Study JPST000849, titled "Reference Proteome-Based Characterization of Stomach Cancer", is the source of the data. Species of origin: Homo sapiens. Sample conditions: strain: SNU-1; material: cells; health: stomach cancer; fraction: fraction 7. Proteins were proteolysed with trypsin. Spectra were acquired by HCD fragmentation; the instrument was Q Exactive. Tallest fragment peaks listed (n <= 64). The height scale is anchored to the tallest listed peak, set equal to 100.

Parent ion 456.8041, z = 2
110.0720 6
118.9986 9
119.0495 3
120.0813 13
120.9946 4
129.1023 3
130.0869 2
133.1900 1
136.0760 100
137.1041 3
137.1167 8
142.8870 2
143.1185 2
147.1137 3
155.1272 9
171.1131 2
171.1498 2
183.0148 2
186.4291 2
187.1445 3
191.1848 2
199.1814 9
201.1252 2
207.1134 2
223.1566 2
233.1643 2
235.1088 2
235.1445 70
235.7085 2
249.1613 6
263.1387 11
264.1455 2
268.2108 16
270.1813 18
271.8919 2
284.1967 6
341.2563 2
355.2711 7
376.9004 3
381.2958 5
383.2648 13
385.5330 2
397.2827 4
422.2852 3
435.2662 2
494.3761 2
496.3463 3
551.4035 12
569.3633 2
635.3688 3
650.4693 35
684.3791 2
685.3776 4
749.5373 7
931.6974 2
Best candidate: YVVGLIIK[+8.0142] [0.99]
PTMs: a heavy SILAC label on K8 | Formula: C39[13C]6H77N7[15N]2O10 | Mass error: +0.1 ppm | Bond coverage: 7 of 7 | Protein: Exportin-1 (XPO1, O14980) | Location: 105-112 | Organism: Homo sapiens | Precursor neutral mass: 911.594 Da
Identified fragments: immonium Y at 136.0760 | a2 at 235.1445 | y6 at 650.4693 | internal-VGL at 270.1813 | y2 at 268.2108 | internal-VGLI at 383.2648 | y5 at 551.4035 | b2 at 263.1387 | y1 at 155.1272 | y1-H2O at 137.1167 | y7 at 749.5373 | internal-GLI at 284.1967 | y3 at 381.2958 | internal-GLII at 397.2827 | internal-GL at 171.1131 | y4 at 494.3761 | internal-GL-CO at 143.1185